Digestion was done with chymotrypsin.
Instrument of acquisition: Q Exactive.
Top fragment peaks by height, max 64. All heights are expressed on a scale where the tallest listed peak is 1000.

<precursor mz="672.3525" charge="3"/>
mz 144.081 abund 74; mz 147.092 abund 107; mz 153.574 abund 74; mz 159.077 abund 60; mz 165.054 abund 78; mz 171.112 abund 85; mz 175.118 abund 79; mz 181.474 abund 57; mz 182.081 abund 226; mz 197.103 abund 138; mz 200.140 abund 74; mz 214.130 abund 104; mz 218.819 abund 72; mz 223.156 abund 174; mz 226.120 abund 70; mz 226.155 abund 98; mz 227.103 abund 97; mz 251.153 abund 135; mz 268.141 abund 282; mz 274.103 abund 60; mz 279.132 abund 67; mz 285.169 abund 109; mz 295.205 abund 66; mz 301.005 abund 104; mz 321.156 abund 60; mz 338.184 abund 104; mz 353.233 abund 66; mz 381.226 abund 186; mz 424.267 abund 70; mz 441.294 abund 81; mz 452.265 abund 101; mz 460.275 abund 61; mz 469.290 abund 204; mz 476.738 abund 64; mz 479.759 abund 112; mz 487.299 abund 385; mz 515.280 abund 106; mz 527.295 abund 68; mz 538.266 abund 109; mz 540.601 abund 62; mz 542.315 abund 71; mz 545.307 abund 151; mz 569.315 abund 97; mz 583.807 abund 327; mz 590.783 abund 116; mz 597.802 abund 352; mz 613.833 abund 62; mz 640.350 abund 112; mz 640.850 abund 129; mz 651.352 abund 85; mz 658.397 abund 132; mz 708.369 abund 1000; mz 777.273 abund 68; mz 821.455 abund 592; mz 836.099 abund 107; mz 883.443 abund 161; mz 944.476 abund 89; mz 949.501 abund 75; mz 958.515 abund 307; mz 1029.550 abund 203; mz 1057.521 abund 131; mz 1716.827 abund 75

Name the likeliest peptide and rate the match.
ASDANRKNSIHIGIAERY (prob. 99%)

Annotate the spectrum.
{"b2": 159.077, "y1": 182.081, "b3": 274.103, "y2-NH3": 321.156, "y2": 338.184, "y8^2": 479.759, "y9-H2O^2": 527.295, "y4": 538.266, "b11^2": 597.802, "y5": 651.352, "y6": 708.369, "y7": 821.455, "y8": 958.515, "a10": 1029.550, "b10": 1057.521}

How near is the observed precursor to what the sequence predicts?
The deviation from the calculated m/z of 672.3521 is +0.6 ppm.

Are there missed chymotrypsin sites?
None.

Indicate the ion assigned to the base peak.
Ion y6 is the peak at m/z 708.369: the last 6 residues (GIAERY), charge 1+.